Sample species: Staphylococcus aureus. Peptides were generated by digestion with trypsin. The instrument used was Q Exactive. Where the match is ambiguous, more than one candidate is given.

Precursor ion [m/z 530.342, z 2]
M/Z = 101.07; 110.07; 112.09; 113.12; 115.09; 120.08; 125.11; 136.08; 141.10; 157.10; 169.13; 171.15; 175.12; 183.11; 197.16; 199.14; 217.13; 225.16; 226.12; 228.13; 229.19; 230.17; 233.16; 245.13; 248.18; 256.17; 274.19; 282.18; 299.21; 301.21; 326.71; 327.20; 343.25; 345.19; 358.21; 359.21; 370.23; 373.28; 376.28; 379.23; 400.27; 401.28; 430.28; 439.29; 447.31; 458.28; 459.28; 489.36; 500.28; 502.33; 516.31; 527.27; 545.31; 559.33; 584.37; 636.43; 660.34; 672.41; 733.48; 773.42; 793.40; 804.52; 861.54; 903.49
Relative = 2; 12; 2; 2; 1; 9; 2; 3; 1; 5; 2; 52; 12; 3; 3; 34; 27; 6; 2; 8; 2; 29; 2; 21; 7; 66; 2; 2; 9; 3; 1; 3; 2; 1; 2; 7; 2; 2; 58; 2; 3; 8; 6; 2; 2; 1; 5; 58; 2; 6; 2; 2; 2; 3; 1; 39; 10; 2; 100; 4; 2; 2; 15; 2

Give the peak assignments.
y1 +K(tmt) = 376.28; y2 +I = 489.36; y3 +F = 636.43; y4 +P = 733.48; y5 +A = 804.52; y6 +G = 861.54; b2 +VV = 199.14; b3 +G = 256.17; b4 +A = 327.20; a2 = 171.15; a4 = 299.21; internal-VG = 157.10; internal-PF-CO = 217.13; internal-GAP = 226.12; internal-VGA = 228.13; internal-PF = 245.13; internal-PFI = 358.21; imm F = 120.08; intact tag = 230.17

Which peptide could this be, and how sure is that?
1. VVGAPFIK(tmt) - 99%

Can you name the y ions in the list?
y1, y2, y3, y4, y5 and y6.